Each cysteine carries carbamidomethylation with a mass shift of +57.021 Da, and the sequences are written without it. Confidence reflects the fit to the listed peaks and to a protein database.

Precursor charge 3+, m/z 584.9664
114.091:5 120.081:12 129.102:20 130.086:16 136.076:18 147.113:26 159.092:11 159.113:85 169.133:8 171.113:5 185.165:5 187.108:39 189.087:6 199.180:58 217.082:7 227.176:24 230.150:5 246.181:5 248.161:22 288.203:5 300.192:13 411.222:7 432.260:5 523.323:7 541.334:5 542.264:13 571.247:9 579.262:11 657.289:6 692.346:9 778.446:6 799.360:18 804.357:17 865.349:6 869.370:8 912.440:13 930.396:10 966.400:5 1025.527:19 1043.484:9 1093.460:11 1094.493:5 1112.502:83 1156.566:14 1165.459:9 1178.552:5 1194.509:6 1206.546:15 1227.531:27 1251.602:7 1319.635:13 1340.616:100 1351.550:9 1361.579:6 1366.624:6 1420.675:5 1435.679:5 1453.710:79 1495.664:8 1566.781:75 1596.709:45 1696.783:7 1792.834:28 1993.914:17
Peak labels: [(147.113, "y1 +K"), (248.161, "y2 +T"), (411.222, "y3 +Y"), (542.264, "y4 +M"), (657.289, "y5 +D"), (869.370, "y7 +PD"), (1112.502, "y9 +SR"), (1227.531, "y10 +D"), (1340.616, "y11 +L"), (1453.710, "y12 +I"), (1566.781, "y13 +I"), (187.108, "b2 +SV"), (300.192, "b3 +I"), (129.102, "y1-H2O"), (130.086, "y1-NH3"), (230.150, "y2-H2O"), (1094.493, "y9-H2O"), (1435.679, "y12-H2O"), (159.113, "a2"), (199.180, "int. II-CO"), (227.176, "int. II"), (136.076, "Imm-Y")]
Leading candidate: SVIILDSRPDDMYTK (99%)
Theoretical neutral mass: 1751.8764 Da
Precursor error: +0.6 ppm
Intensity explained: 63%
Backbone bonds with an ion: 11 of 14
Observed mass: 1751.877 Da
Stretches of unproven order: S1-V2, S7-R8, P9-D10

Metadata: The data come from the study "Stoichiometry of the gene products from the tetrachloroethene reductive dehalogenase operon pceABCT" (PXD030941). The proteins had been digested by trypsin. Measurements were performed with Orbitrap Exploris 480 as the instrument.